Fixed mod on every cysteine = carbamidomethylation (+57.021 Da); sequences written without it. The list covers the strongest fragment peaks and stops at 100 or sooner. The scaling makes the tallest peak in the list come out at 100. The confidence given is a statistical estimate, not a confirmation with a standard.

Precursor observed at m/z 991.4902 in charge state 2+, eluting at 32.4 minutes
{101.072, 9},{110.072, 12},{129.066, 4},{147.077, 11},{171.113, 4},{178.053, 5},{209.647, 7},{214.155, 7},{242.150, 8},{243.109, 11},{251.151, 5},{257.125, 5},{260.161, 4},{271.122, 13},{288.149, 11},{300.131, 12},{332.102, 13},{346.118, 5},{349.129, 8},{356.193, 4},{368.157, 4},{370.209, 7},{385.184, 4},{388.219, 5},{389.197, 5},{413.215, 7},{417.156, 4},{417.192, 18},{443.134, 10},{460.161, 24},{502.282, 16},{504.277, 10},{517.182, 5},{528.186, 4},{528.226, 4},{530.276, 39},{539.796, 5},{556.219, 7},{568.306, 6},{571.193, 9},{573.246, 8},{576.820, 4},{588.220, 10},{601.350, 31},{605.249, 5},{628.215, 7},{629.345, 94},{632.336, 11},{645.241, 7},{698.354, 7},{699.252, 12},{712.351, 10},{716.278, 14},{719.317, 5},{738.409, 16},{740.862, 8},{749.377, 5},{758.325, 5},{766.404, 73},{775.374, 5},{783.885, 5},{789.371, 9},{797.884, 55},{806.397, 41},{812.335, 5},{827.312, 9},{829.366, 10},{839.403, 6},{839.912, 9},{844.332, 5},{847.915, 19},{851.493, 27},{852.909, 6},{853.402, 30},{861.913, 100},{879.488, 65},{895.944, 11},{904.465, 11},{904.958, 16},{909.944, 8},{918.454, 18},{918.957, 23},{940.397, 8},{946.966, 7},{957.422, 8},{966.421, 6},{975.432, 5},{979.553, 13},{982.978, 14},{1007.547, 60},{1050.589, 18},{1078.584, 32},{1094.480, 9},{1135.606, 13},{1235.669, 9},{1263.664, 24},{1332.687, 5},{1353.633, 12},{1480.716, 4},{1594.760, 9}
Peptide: MREIVHLQAGQCGNQIGA, 0.70; else MREIVHIQAGQCGNQIGA, 0.25
Leucine and isoleucine cannot be told apart here.
Neutral mass: 1980.966 Da
Annotated peaks under the best match: 147.077: y2, 260.161: y3, 388.219: y4, 719.317: y7, 975.432: y10, 1353.633: y13, 847.915: y16++, 288.149: b2, 417.192: b3, 530.276: b4, 629.345: b5, 766.404: b6, 879.488: b7, 1007.547: b8, 1078.584: b9, 539.796: b9++, 1135.606: b10, 568.306: b10++, 1263.664: b11, 632.336: b11++, 712.351: b12++, 1480.716: b13, 740.862: b13++, 1594.760: b14, 797.884: b14++, 861.913: b15++, 918.454: b16++, 946.966: b17++, 129.066: y2-H2O, 242.150: y3-H2O, 370.209: y4-H2O, 839.403: y16-NH3++, 271.122: b2-NH3, 749.377: b6-NH3, 789.371: b14-NH3++, 852.909: b15-H2O++, 853.402: b15-NH3++, 909.944: b16-NH3++, 389.197: a3, 502.282: a4, 601.350: a5, 738.409: a6, 851.493: a7, 979.553: a8, 1050.589: a9, 1235.669: a11, 982.978: precursor-NH3++, 171.113: int(IG), 243.109: int(NQ), 251.151: int(HL), 257.125: int(QAG), 300.131: int(GNQ), 332.102: int(CGN), 346.118: int(GQC), 356.193: int(NQI), 385.184: int(QAGQ), 413.215: int(GNQI), 417.156: int(AGQC), 460.161: int(QCGN), 101.072: imm(Q), 110.072: imm(H), 839.912: y16-NH3++ isotope, 918.957: b16++ isotope

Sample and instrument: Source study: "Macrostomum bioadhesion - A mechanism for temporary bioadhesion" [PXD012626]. Source organism: Macrostomum lignano. Sample conditions: strain: DV1; material: tail tissue; extract: deglycosylated. For digestion, Lys-N was used. For these measurements the instrument was Q Exactive and fragmentation was done by HCD.